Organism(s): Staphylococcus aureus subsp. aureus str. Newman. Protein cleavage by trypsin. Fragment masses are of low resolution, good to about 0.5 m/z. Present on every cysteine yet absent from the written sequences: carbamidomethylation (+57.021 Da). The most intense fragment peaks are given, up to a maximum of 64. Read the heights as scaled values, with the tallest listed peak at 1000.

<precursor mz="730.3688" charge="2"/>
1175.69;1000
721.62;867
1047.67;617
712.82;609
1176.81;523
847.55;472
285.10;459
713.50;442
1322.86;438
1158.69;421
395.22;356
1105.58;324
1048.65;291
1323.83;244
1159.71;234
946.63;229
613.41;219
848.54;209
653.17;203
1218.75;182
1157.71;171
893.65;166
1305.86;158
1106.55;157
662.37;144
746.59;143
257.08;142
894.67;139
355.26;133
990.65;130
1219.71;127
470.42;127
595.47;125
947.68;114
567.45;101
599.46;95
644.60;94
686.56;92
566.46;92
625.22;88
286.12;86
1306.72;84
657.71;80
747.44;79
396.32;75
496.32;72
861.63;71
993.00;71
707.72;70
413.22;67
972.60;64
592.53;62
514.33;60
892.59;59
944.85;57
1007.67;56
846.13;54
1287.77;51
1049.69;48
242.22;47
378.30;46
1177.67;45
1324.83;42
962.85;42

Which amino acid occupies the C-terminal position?
Residue: lysine (K).

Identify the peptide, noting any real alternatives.
HFQTVTFEDLSK(+8) (almost certain, 99%)

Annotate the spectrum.
y(2)+ at 242.22, b(2)+ at 285.10, y(3)+ at 355.26, b(3)-H2O+ at 395.22, b(3)+ at 413.22, y(4)+ at 470.42, b(4)-H2O+ at 496.32, b(4)+ at 514.33, b(5)-H2O+ at 595.47, y(5)+ at 599.46, b(5)+ at 613.41, p-H2O++ at 721.62, y(6)+ at 746.59, y(6)+ isotope at 747.44, y(7)+ at 847.55, y(7)+ isotope at 848.54, b(7)+ at 861.63, y(8)+ at 946.63, y(8)+ isotope at 947.68, b(8)-H2O+ at 972.60, b(8)+ at 990.65, y(9)+ at 1047.67, y(9)+ isotope at 1048.65, b(9)+ at 1105.58, b(9)+ isotope at 1106.55, y(10)-H2O+ at 1157.71, y(10)-NH3+ at 1158.69, y(10)-NH3+ isotope at 1159.71, y(10)+ at 1175.69, y(10)+ isotope at 1176.81, b(10)+ at 1218.75, b(10)+ isotope at 1219.71, b(11)-H2O+ at 1287.77, b(11)+ or y(11)-NH3+ at 1305.86, y(11)+ at 1322.86, y(11)+ isotope at 1323.83